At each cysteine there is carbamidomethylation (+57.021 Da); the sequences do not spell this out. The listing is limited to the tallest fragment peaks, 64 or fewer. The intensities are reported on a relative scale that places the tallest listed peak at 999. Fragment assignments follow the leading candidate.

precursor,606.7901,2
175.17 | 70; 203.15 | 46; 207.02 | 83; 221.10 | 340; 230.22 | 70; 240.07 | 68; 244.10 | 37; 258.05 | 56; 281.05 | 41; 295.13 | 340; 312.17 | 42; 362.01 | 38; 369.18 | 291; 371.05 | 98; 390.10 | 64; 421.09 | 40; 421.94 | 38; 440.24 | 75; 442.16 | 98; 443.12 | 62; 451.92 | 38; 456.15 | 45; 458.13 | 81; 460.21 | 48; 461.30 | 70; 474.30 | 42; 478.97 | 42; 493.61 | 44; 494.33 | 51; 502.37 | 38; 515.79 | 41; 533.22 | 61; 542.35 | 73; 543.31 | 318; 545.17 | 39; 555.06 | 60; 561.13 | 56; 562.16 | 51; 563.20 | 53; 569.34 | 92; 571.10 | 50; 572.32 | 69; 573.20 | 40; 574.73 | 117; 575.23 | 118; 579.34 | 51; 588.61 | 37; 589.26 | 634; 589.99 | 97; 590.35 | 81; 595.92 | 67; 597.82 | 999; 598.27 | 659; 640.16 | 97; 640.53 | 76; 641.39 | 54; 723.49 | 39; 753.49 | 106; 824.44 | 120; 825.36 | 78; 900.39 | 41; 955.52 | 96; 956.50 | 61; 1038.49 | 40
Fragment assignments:
y1: 175.17
y2: 312.17
y3: 440.24
y4: 569.34
y5: 640.16
y6: 753.49
y7: 824.44
y8: 955.52
y9 2+: 542.35
b2: 258.05
b4: 460.21
b9: 1038.49
b2-H2O: 240.07
b3-H2O: 371.05
b4-H2O: 442.16
a2: 230.22
parent-H2O 2+: 597.82
y7 13C: 825.36
y8 13C: 956.50
Best candidate: EQMALAEQHR [confident]
Calculated mass: 1211.5717 Da; Error: -5.0 ppm; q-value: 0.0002; Protein: Uncharacterized protein (AB1Y20_005068, A0AB34J367); Precursor neutral mass: 1211.566 Da; Stretches of unproven order: none

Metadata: Origin (species): Prymnesium parvum. Conditions of this sample: strain: 12B1; material: lyophilized cell pellet; extract: tryptic peptides (urea/SDS lysate). Protein cleavage by trypsin. The measurements used Orbitrap Fusion as the mass spectrometer and CID for fragmentation. Expect fragment mass errors of up to 0.5 m/z.